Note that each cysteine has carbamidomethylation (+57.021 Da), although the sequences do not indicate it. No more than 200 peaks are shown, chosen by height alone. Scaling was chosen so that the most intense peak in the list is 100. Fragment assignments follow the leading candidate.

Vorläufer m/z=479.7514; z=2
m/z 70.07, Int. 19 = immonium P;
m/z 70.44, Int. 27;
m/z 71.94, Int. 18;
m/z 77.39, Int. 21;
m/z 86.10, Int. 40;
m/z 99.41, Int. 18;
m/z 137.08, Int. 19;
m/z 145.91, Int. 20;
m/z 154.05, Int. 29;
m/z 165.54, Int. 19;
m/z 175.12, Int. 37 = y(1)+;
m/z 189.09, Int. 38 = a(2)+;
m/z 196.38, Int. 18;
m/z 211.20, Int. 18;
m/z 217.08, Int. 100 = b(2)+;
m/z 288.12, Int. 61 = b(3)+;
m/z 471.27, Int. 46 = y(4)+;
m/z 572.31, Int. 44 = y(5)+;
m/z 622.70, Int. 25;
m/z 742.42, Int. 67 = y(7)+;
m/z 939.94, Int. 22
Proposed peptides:
- SEAVTPAQR (very strong)
Monoisotopic mass: 957.4880 Da
Precursor error: +0.3 ppm
Explained intensity: 58%
Bonds covered: 5 of 8
Neutral mass: 957.488 Da

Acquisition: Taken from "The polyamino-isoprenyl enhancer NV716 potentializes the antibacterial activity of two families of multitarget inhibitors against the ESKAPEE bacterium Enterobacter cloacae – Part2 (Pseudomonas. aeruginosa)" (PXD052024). The biological source of the sample is Pseudomonas aeruginosa BWHPSA046. The digesting enzyme was trypsin. MS used: Q Exactive Plus. Fragments with a clear isotope pattern were recalculated as singly charged ions.